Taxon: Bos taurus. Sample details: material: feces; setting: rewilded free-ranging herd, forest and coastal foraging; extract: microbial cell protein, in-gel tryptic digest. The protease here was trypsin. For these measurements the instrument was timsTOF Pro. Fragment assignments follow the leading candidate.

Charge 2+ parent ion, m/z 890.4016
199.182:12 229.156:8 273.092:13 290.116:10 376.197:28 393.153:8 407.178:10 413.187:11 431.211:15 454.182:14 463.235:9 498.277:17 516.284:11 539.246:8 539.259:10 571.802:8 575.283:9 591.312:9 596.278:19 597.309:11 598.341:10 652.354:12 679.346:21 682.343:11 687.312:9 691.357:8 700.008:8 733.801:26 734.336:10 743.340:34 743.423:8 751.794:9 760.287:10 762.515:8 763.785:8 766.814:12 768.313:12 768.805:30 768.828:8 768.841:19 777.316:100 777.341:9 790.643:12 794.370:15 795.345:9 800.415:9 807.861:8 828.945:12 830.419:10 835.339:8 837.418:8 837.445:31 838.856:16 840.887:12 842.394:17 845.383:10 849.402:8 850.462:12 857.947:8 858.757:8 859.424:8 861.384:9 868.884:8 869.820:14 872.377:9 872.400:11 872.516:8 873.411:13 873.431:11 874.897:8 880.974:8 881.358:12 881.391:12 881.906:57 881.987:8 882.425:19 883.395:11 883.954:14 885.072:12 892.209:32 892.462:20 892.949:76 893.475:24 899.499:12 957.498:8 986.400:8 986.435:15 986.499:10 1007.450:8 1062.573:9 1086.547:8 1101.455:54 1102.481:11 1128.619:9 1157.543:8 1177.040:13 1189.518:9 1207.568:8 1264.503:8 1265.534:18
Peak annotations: 376.197 y3, 539.259 y4, 596.278 y5, 743.340 y6, 872.400 y7, 986.435 y8, 1101.455 y9, 1264.503 y10, 733.801 y11(2+), 777.316 y12(2+), 516.284 b4, 679.346 b5, 794.370 b6, 768.313 y12-H2O(2+), 768.805 y12-NH3(2+), 498.277 b4-H2O, 199.182 a2, 881.391 parent-H2O(2+), 881.906 parent-NH3(2+)
Best candidate: LISW[Oxidation]YDNEFGYSNR
Confidence in the match: 90%
Competing matches: n/a
Modified residues: oxidation on W4
Molecular formula: C81H110N20O26
Theoretical neutral mass: 1778.7900 Da
Mass error: -0.8 ppm
Bond coverage: 10 of 13
Measured neutral mass: 1778.789 Da